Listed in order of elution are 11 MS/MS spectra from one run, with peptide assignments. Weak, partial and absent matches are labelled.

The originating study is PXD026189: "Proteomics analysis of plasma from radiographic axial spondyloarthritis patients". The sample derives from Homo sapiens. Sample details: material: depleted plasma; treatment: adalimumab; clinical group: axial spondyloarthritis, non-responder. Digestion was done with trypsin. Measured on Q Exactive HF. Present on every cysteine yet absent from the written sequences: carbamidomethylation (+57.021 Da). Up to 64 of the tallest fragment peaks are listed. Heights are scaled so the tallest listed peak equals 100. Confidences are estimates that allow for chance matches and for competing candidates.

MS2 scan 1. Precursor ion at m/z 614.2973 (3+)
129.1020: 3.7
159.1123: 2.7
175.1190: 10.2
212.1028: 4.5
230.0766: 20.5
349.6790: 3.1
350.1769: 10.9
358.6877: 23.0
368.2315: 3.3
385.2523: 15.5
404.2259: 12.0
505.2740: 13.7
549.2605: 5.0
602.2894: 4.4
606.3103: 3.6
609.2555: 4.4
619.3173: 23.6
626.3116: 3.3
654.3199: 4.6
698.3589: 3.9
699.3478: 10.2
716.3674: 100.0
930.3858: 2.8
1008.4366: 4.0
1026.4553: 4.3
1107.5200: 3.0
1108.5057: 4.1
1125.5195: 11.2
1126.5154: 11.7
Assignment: DNLQ(+0.98)HKDSSVPNTGTAR, 0.85
Mods: deamidation on Q4
Mass error: -0.6 ppm
Backbone bonds with an ion: 7 of 16
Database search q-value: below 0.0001
Labelled peaks:
y1: 175.1190
internal-PN: 212.1028
b2: 230.0766
y7-H2O(2+): 349.6790
y7-NH3(2+): 350.1769
y7(2+): 358.6877
y4: 404.2259
y5: 505.2740
y6-NH3: 602.2894
y6: 619.3173
y7-H2O: 698.3589
y7-NH3: 699.3478
y7: 716.3674
b9-H2O: 1008.4366
b9: 1026.4553
b10: 1125.5195
b10+i: 1126.5154

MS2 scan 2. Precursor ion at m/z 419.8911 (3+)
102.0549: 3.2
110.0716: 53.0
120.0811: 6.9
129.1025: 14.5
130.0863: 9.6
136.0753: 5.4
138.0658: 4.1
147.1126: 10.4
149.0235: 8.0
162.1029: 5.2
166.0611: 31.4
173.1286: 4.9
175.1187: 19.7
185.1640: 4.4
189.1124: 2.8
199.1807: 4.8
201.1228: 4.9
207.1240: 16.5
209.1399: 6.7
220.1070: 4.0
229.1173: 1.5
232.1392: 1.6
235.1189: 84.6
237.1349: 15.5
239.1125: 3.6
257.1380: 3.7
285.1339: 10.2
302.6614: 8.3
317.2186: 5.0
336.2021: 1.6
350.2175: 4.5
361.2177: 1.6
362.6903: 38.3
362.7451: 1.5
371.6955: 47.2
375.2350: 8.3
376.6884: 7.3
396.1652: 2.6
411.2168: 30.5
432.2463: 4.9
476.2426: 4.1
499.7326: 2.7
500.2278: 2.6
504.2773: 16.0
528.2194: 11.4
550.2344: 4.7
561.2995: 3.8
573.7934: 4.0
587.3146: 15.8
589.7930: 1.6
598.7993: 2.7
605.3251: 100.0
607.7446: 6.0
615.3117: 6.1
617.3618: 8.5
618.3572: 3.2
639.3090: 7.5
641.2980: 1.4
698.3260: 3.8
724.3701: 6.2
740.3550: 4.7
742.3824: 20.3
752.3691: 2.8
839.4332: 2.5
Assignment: HFQ(+0.98)NLGKDGLK, 0.70 or HFQN(+0.98)LGKDGLK, 0.25
The fragments leave the site open.
Labelled peaks (top candidate):
imm. H: 110.0716
imm. F: 120.0811
y1-H2O: 129.1025
y1-NH3: 130.0863
y1: 147.1126
a2: 257.1380
b2: 285.1339
y3: 317.2186
b3-H2O: 396.1652
y4: 432.2463
b9(2+): 499.7326
a4: 500.2278
b4: 528.2194
y6: 617.3618
b5: 641.2980
b6: 698.3260

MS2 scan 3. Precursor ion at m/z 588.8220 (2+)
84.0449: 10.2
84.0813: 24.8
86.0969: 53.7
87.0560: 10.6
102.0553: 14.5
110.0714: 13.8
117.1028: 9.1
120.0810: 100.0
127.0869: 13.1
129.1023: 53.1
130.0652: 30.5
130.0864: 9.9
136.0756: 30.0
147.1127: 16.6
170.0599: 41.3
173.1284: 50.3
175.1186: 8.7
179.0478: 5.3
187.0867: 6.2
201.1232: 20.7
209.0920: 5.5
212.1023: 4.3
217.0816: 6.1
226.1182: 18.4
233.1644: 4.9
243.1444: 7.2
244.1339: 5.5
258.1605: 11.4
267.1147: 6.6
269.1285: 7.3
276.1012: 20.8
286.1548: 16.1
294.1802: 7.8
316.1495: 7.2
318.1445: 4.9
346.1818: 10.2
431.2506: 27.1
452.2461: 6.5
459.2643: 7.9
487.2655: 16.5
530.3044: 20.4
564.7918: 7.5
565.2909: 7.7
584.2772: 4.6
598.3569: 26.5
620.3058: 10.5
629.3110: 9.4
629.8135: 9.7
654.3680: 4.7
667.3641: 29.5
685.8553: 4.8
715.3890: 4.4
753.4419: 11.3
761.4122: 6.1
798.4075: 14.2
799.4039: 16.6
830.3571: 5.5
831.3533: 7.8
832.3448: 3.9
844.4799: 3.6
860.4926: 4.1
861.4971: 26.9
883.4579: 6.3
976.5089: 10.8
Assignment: SLN(+0.98)PNRVTFK, 0.40
Labelled peaks:
imm. K-NH3: 84.0813
imm. L/I: 86.0969
imm. N: 87.0560
imm. F: 120.0810
y1-H2O: 129.1023
y1-NH3: 130.0864
y1: 147.1127
a2: 173.1284
b2: 201.1232
y2: 294.1802
b3: 316.1495
y7(2+): 431.2506
internal-PNRVTF: 715.3890
y7: 861.4971
b8: 883.4579

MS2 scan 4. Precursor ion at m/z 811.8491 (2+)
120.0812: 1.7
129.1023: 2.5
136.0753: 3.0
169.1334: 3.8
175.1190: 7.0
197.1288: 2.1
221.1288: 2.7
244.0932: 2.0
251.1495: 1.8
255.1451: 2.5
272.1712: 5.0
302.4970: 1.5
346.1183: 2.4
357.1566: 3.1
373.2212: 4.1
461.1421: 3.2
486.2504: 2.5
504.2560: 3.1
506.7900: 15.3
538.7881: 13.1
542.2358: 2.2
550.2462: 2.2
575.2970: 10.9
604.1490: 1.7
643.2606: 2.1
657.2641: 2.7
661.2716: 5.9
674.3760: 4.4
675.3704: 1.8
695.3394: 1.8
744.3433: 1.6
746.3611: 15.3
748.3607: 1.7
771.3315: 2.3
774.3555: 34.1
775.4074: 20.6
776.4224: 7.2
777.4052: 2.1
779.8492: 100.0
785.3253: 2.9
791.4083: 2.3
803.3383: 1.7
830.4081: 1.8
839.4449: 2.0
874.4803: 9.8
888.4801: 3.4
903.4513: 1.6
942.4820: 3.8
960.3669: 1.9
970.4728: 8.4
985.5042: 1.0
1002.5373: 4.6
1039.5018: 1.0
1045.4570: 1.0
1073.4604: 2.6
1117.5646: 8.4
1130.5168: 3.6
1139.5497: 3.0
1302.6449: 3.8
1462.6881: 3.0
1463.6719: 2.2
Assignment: CCQ(-17.03)DGVTRLPM(+15.99)MR, 0.20 or CCQ(-17.03)DGVTRLPMM(+15.99)R, 0.15
The fragments leave the site open.
Labelled peaks (top candidate):
y1: 175.1190
y4-CH4SO: 486.2504
y9-CH4SO(2+): 506.7900
y9(2+): 538.7881
y4: 550.2462
b5: 604.1490
precursor-CH4SO(2+): 779.8492
precursor-NH3(2+): 803.3383
y7-NH3: 903.4513
b8: 960.3669
y8-NH3: 1002.5373
a9: 1045.4570
b9: 1073.4604
y11: 1302.6449

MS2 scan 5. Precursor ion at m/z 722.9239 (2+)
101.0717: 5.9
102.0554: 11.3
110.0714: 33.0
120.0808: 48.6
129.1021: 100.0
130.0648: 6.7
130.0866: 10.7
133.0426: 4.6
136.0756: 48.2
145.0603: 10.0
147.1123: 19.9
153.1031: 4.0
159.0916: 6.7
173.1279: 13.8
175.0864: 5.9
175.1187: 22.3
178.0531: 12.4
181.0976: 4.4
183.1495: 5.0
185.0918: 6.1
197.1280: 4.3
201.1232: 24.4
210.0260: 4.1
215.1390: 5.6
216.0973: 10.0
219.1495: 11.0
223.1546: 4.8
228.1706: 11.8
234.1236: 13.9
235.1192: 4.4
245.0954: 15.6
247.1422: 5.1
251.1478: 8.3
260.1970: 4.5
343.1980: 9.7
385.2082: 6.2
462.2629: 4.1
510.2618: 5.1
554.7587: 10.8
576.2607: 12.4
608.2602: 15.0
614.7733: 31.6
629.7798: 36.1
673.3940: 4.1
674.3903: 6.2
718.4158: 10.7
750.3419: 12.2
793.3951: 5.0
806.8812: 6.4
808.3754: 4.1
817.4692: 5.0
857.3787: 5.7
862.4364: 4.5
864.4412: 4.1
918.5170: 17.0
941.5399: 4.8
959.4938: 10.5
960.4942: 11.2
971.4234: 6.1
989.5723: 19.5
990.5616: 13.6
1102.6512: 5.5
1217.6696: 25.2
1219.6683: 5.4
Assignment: VKDLATVYVD(-18.01)VLK, 0.85
Mods: dehydration on D10
Mass error: -0.3 ppm
Backbone bonds with an ion: 9 of 12
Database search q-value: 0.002
Labelled peaks:
y1-H2O: 129.1021
y1-NH3: 130.0866
imm. Y: 136.0756
y1: 147.1123
b2: 228.1706
y2: 260.1970
b3: 343.1980
y12(2+): 673.3940
y6: 718.4158
y7: 817.4692
y8: 918.5170
b9: 989.5723
y10: 1102.6512
y11: 1217.6696

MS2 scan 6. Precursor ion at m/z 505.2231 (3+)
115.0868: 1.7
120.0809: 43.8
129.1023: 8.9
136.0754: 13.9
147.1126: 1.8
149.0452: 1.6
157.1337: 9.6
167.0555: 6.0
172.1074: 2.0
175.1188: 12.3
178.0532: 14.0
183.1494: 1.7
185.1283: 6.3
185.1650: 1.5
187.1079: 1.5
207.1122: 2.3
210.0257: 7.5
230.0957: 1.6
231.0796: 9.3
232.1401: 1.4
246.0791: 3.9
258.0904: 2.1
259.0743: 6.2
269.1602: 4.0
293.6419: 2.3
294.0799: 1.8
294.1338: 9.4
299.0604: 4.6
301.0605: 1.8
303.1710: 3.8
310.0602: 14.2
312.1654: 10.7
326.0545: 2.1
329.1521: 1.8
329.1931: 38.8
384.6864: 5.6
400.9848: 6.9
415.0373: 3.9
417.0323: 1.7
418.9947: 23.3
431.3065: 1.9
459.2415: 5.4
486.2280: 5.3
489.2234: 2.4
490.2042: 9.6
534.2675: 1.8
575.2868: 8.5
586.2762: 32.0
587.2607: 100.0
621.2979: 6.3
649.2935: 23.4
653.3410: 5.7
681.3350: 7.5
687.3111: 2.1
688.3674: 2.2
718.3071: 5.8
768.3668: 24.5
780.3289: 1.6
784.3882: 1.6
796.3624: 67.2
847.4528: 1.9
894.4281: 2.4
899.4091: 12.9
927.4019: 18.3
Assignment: not identified

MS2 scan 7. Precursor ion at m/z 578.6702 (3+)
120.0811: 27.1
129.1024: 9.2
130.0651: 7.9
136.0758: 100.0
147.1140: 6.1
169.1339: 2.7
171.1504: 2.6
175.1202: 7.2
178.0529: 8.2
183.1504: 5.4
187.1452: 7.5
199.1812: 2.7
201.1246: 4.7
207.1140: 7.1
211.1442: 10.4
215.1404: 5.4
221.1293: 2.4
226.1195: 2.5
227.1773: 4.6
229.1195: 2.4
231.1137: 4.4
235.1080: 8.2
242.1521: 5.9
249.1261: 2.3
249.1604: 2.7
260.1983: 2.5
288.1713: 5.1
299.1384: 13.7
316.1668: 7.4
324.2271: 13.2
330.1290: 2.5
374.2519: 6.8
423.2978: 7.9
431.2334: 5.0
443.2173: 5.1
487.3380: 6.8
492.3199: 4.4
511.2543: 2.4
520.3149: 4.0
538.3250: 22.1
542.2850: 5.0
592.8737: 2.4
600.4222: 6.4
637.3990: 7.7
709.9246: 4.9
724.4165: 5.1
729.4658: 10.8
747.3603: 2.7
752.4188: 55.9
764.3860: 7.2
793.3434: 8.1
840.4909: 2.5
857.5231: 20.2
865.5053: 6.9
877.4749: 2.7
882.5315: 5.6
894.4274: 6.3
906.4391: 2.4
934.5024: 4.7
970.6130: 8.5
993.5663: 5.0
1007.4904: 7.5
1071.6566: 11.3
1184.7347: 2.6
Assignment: LW(+15.99)AYLTIQELLAKR, 0.75
Labelled peaks:
imm. Y: 136.0758
y1: 175.1202
a2: 288.1713
b2: 316.1668
y3: 374.2519
y4: 487.3380
y10(2+): 592.8737
y5: 600.4222
y12(2+): 709.9246
y6: 729.4658
y7-NH3: 840.4909
y7: 857.5231
y8: 970.6130
y9: 1071.6566
y10: 1184.7347

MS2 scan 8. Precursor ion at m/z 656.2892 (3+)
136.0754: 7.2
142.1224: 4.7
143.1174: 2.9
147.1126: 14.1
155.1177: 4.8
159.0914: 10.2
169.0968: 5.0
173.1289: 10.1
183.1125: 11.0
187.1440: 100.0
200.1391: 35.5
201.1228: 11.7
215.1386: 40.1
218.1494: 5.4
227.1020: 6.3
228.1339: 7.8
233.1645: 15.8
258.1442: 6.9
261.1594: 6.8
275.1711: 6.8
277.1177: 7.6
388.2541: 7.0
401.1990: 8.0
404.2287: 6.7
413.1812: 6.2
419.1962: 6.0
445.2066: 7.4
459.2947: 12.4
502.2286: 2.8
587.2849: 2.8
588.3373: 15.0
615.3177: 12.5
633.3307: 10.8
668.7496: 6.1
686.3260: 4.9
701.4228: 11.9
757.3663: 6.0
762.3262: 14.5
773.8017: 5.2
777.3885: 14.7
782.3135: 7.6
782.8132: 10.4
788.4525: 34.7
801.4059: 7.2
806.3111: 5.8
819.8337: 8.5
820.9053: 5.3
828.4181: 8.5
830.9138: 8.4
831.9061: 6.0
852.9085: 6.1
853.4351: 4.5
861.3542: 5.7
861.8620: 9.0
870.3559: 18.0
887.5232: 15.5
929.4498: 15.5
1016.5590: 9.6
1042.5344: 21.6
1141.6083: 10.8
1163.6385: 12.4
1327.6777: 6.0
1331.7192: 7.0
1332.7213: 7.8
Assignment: NLTDFAEQYSIQDWAK with a calcium ion in place of two protons (+37.947 Da) (unlocalised), 0.40
Labelled peaks:
imm. Y: 136.0754
y1: 147.1126
imm. W: 159.0914
a2: 200.1391
y2-NH3: 201.1228
y2: 218.1494
b2: 228.1339
y3: 404.2287
y4-NH3: 502.2286
y12(2+): 762.3262
y13(2+): 819.8337
y14-H2O(2+): 861.3542
y14-H2O(2+)+i: 861.8620
y14(2+): 870.3559

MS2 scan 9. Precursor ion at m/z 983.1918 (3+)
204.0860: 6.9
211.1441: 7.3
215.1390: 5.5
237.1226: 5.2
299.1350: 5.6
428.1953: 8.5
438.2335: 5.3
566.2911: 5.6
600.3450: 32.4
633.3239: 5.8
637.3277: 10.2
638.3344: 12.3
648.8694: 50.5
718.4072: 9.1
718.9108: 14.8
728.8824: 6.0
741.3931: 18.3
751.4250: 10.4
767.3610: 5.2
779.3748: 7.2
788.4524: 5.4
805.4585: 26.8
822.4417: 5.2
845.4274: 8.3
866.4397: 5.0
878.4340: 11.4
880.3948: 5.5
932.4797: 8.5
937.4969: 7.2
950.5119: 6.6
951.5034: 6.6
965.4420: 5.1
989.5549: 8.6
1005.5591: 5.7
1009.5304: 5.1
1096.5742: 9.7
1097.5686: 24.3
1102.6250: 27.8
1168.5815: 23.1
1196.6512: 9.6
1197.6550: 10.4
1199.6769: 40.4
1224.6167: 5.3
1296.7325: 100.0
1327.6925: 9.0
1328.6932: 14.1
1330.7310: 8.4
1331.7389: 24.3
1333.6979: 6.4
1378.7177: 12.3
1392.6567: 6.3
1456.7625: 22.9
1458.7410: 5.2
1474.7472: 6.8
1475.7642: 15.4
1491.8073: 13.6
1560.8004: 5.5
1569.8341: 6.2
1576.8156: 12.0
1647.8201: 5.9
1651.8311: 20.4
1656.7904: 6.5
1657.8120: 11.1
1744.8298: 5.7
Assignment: KWSPELPVCAPIICPPPSIPTFATLR, 0.90
Mods: only the fixed ones
Mass error: +1.2 ppm
Backbone bonds with an ion: 9 of 25
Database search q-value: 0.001
Labelled peaks:
internal-LP: 211.1441
internal-TL: 215.1390
internal-PVCA: 428.1953
y11(2+): 600.3450
b11(2+): 633.3239
internal-PVCAPI: 638.3344
y12(2+): 648.8694
y13(2+): 728.8824
b6: 741.3931
y7: 805.4585
b15-NH3(2+): 866.4397
y10: 1102.6250
b10: 1168.5815
y11: 1199.6769
y12: 1296.7325
b12: 1378.7177
y13: 1456.7625
b13: 1491.8073
y14: 1569.8341
b14: 1651.8311

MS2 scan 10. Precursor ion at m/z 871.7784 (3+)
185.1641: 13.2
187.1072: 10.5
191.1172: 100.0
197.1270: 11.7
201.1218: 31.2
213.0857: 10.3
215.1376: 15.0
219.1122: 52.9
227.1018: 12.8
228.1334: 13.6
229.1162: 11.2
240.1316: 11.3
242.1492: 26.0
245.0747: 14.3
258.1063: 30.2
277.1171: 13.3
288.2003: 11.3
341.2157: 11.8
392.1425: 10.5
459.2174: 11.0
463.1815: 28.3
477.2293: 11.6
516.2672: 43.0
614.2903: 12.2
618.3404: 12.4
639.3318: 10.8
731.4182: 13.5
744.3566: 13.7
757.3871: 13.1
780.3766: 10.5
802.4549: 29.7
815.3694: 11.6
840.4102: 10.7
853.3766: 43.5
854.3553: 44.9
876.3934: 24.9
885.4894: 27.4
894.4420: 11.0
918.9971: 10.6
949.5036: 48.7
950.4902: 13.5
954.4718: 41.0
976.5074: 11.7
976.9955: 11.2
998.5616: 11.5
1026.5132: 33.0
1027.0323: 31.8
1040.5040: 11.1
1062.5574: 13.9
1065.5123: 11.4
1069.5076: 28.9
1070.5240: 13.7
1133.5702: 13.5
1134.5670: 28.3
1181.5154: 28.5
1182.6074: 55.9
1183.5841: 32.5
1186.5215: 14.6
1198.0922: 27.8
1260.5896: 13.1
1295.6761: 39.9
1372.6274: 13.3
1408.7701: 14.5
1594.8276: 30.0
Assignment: AFENVTDLQ(+0.98)WLILDHNLLENSK, 0.95
Mods: deamidation on Q9
Mass error: +0.4 ppm
Backbone bonds with an ion: 11 of 21
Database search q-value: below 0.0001
Labelled peaks:
a2: 191.1172
b2: 219.1122
internal-NLL: 341.2157
y4-H2O: 459.2174
y4: 477.2293
y15(2+): 918.9971
y16(2+): 976.5074
y17(2+): 1027.0323
y9: 1069.5076
b19(2+): 1133.5702
y10: 1182.6074
y20(2+): 1198.0922
y11: 1295.6761
y12: 1408.7701
y13: 1594.8276

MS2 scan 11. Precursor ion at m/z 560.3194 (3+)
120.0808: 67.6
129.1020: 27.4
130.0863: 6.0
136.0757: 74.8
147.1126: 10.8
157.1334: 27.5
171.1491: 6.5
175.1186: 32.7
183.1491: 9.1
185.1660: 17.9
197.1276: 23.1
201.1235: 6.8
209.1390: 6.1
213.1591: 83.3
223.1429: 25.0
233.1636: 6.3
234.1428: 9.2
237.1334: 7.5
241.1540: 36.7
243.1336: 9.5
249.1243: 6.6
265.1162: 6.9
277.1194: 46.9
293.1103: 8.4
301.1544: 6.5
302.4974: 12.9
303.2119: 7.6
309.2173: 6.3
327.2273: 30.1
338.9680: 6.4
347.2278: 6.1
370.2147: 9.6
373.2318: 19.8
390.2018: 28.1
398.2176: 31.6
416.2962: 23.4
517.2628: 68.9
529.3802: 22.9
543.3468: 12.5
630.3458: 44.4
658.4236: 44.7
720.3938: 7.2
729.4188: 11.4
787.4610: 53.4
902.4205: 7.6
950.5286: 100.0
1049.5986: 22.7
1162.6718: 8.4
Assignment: (+26.02)-ITFELVYEELLKR, 0.90
Mods: an acetaldehyde adduct on the N-terminus
Mass error: +1.3 ppm
Backbone bonds with an ion: 10 of 12
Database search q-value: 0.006
Labelled peaks:
imm. F: 120.0808
imm. Y: 136.0757
y1: 175.1186
a2: 213.1591
b2-H2O: 223.1429
b2: 241.1540
internal-EL: 243.1336
internal-TF: 249.1243
internal-YE-CO: 265.1162
internal-FE: 277.1194
internal-YE: 293.1103
y2: 303.2119
b3-H2O: 370.2147
internal-FEL: 390.2018
y3: 416.2962
b4: 517.2628
y4: 529.3802
b5: 630.3458
y5: 658.4236
b6: 729.4188
y6: 787.4610
y7: 950.5286
y8: 1049.5986
y9: 1162.6718